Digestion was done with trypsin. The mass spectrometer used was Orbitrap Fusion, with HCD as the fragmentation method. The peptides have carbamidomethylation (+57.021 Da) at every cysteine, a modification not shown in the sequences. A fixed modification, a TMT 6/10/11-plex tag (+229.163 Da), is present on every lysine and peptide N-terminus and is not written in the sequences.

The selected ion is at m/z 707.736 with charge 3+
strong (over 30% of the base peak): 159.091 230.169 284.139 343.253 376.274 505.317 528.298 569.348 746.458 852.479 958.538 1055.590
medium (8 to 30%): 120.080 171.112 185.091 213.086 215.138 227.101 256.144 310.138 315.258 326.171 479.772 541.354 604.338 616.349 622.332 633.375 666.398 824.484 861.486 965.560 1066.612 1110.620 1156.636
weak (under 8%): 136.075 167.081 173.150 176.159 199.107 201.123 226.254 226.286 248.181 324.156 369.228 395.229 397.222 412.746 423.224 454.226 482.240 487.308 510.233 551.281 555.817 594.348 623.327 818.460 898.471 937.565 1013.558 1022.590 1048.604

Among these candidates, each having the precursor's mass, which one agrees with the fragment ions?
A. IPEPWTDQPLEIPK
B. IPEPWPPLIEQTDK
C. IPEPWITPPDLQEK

IPEPWITPPDLQEK, listed as C. The b and y ions that match come to 5 for A, 5 for B and 16 for C.

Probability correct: 0.99
Interpreted peaks: imm(W) (159.091) | internal TP-CO (171.112) | internal PD-CO (185.091) | internal TP (199.107) | internal PD (213.086) | internal IT (215.138) | internal PE (227.101) | cleaved tag (230.169) | internal PW-CO (256.144) | internal PW (284.139) | internal PPD (310.138) | a1 (315.258) | internal PEP (324.156) | internal PDL (326.171) | b1 (343.253) | y1 (376.274) | internal PWI (397.222) | internal PPDL (423.224) | internal PDLQ (454.226) | y6++ (479.772) | y2-H2O (487.308) | y2 (505.317) | internal PEPW (510.233) | y7++ (528.298) | a3 (541.354) | internal PPDLQ (551.281) | b3 (569.348) | y3-NH3 (616.349) | y3 (633.375) | b4 (666.398) | y4 (746.458) | a5 (824.484) | b5 (852.479) | y5 (861.486) | a6 (937.565) | y6 (958.538) | b6 (965.560) | b7-H2O (1048.604) | y7 (1055.590) | b7 (1066.612) | y8 (1156.636)